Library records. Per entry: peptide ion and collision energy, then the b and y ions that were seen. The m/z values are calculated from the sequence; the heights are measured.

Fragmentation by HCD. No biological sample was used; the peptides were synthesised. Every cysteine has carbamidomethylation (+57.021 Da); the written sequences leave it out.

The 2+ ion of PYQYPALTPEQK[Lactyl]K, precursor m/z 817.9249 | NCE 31
147.113	8	y1
261.123	40	b2
347.229	9	y2
389.182	100	b3
458.261	8	y7^2
475.287	9	y3
542.306	7	y9^2
552.245	21	b4
623.838	3	y10^2
649.298	3	b5
701.383	63	y5
720.335	4	b6
744.872	2	b12^2
769.398	2	y12^2
802.430	17	y6
833.419	4	b7
915.515	7	y7
934.467	4	b8
986.552	7	y8
1083.604	78	y9
1246.668	20	y10
1288.621	1	b11
1374.726	2	y11
1537.790	1	y12

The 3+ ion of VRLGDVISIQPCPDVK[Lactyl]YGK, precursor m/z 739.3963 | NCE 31
147.113	72	y1
204.134	20	y2
256.177	10	b2
320.692	4	b6^2
367.198	15	y3
377.235	5	b7^2
420.751	11	b8^2
439.735	4	y7^2
541.309	4	b5
567.314	25	y4
589.848	2	b11^2
632.306	1	y10^2
640.378	21	b6
688.848	1	y11^2
753.462	29	b7
781.409	1	y6
788.906	8	y13^2
840.494	31	b8
878.462	100	y7
953.578	23	b9
1081.636	30	b10
1135.545	5	y9
1435.773	1	b13

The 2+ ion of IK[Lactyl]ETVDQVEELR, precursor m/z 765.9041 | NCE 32
175.119	100	y1
288.203	43	y2
314.207	41	b2
417.246	12	y3
546.288	25	y4
609.304	2	y10^2
645.357	30	y5
678.848	10	b11^2
709.362	25	y11^2
758.393	7	b6
773.415	29	y6
888.442	59	y7
987.511	18	y8
1088.558	44	y9
1114.563	6	b9
1217.601	87	y10
1417.717	3	y11